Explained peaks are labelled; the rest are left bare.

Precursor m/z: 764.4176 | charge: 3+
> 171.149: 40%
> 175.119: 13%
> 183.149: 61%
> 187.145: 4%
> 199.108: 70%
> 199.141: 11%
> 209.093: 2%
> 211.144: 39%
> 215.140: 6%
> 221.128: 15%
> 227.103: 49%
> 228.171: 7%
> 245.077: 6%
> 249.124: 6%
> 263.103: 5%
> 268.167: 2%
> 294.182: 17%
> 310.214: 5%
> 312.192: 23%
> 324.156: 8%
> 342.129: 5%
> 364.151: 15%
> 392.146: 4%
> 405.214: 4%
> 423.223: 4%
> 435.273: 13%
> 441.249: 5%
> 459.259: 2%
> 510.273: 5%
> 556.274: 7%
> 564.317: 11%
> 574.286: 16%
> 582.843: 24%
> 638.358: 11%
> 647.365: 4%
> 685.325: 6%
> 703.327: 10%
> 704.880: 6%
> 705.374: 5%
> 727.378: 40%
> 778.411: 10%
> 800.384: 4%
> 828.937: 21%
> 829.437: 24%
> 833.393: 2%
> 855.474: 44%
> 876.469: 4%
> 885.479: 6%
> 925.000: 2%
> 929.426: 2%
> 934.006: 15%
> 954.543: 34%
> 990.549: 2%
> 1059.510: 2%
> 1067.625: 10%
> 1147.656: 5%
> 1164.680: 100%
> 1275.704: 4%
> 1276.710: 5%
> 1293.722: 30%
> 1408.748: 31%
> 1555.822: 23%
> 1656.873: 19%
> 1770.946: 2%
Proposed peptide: no reliable match
Precursor neutral mass: 2290.231 Da

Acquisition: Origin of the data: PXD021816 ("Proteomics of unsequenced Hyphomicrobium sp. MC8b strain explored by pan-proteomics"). Species of origin: Hyphomicrobium sp. MC8b. Sample conditions: strain: MC8b; material: cells; medium: mineral minimal medium; time: exponential phase; genome: PRJEB40967. The peptides result from digestion with trypsin. Tandem mass spectra were obtained on Q Exactive HF.